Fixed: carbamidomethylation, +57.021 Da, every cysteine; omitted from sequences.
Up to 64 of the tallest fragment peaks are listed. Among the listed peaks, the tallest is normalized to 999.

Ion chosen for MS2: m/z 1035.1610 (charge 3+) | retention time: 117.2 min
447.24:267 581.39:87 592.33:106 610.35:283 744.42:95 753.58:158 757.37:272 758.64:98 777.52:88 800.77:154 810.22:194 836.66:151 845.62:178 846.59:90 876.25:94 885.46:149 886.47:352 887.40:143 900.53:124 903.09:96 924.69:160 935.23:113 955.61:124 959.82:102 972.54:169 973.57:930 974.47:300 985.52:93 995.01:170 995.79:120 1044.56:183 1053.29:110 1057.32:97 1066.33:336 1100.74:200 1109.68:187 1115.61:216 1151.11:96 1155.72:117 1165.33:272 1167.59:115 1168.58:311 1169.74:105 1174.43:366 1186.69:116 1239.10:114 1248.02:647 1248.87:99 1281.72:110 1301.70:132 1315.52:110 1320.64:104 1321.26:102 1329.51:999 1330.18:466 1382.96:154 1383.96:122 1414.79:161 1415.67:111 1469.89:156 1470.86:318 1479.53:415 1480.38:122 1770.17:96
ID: ESGFNPGFKGENAVAIAIDAAASEFYN(deam)GQK
Assignment confidence: very likely
Alternative assignments: ESGFNPGFKGENAVAIAIDAAASEFYNGQ(deam)K - long shot
These differ only in where the modification sits.
Modifications: deamidation on N27; Elemental formula: C138H203N35O47; Error: +1.3 ppm; Cleavages seen: 13 of 29; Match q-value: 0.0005; Species: Mesomycoplasma hyopneumoniae; Residues the ladder does not order: E1-A15, N27-Q29
Matched peaks under the best match: 447.24: y4 | 592.33: y5-H2O | 610.35: y5 | 744.42: b15-H2O++ | 753.58: b15++ | 757.37: y6 | 810.22: b16++ | 836.66: b17-H2O++ | 845.62: b17++ | 886.47: y7 | 887.40: y7 M+1 | 959.82: b19++ | 973.57: y8 | 974.47: y8 M+1 | 995.01: b20++ | 1044.56: y9 | 1057.32: b22-H2O++ | 1066.33: b22++ | 1100.74: b23-H2O++ | 1109.68: b23++ | 1115.61: y10 | 1165.33: b24-H2O++ | 1168.58: y11-H2O | 1169.74: y11-H2O M+1 | 1174.43: b24++ | 1186.69: y11 | 1248.02: b25++ | 1301.70: y12 | 1329.51: b26++ | 1414.79: y13 | 1415.67: y13 M+1 | 1479.53: b29++

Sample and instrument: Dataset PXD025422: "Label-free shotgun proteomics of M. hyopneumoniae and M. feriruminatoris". The study's record names Mesomycoplasma hyopneumoniae 232 and Mycoplasma feriruminatoris. Experimental condition: strain: 232; material: cells; medium: Hayflick medium without glucose with 0.5% sodium pyruvate; time: 48 h growth. The proteins underwent trypsin digestion. The measurements used LTQ Orbitrap Velos as the mass spectrometer and CID for fragmentation. MS2 resolution: low (0.5 m/z tolerance).